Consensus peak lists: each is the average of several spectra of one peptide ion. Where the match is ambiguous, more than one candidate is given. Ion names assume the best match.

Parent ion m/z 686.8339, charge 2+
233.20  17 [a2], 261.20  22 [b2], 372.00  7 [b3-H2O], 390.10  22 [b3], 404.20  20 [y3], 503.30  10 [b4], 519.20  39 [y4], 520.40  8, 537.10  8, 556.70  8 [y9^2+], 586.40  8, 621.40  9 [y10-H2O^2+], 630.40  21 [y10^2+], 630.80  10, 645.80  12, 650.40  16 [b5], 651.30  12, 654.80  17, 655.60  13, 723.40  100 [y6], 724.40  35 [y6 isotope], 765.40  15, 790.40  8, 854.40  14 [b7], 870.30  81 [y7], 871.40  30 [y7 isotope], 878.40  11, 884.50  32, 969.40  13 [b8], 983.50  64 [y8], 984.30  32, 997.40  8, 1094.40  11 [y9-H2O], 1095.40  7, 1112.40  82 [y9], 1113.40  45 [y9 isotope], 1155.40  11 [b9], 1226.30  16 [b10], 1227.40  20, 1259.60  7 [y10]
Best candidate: IFELM[Oxidation]GFDWAK
ID confidence: very high, 99%
Mods: oxidation on M5 | Formula: C66H93N13O17S | Theoretical neutral mass: 1371.6533 Da | Explained intensity: 76% | Bonds covered: 9 of 10 | Source protein: Probable arginine--tRNA ligase, cytoplasmic (mrs1, O74781) | Position in protein: 397-407

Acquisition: The sample is from Schizosaccharomyces pombe. Dissociation method: CID. Fragment masses are of low resolution, good to about 0.5 m/z.